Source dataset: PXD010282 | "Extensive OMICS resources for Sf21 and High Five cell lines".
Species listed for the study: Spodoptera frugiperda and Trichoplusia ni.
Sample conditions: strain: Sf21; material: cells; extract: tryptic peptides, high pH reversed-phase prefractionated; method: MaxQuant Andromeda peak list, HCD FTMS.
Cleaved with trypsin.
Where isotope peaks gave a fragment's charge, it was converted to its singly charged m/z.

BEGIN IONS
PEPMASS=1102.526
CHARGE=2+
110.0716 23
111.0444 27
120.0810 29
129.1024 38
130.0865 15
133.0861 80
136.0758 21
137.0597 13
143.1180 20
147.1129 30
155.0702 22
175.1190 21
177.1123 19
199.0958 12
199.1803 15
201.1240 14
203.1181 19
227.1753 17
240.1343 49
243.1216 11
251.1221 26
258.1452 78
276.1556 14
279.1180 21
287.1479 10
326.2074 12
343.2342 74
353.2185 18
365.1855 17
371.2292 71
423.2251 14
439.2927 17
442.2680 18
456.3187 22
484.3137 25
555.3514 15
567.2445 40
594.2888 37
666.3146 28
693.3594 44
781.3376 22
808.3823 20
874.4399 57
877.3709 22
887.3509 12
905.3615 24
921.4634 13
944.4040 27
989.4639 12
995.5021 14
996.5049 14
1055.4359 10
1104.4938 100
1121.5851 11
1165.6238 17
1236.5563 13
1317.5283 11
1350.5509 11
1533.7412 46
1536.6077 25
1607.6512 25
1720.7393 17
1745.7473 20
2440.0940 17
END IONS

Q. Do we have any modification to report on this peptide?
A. Negative.

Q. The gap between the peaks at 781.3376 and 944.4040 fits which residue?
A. That is a gap of 163.0664, so it matches tyrosine (Y) (residue mass 163.0633).

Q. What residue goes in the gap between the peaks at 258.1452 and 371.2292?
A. The gap comes to 113.0840. The residue that fits is leucine or isoleucine (L/I), residue mass 113.0841.

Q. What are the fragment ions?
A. 147.1129 = y1; 365.1855 = y3; 567.2445 = y5; 666.3146 = y6; 781.3376 = y7; 944.4040 = y8; 1350.5509 = y11; 1536.6077 = y13; 1607.6512 = y14; 1720.7393 = y15; 201.1240 = b2; 258.1452 = b3; 371.2292 = b4; 484.3137 = b5; 129.1024 = y1-H2O; 130.0865 = y1-NH3; 1055.4359 = y9-NH3; 240.1343 = b3-H2O; 353.2185 = b4-H2O; 343.2342 = a4; 456.3187 = a5; 136.0758 = immonium Y

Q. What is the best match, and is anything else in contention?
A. {"LSGIILAGEDYQYDVSDSMK": "99%"}

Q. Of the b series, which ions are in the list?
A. b2, b3, b4 and b5.

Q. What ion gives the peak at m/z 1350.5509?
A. m/z: 1350.5509 | Ion: y11 | Description: the last 11 residues (DYQYDVSDSMK), charge 1+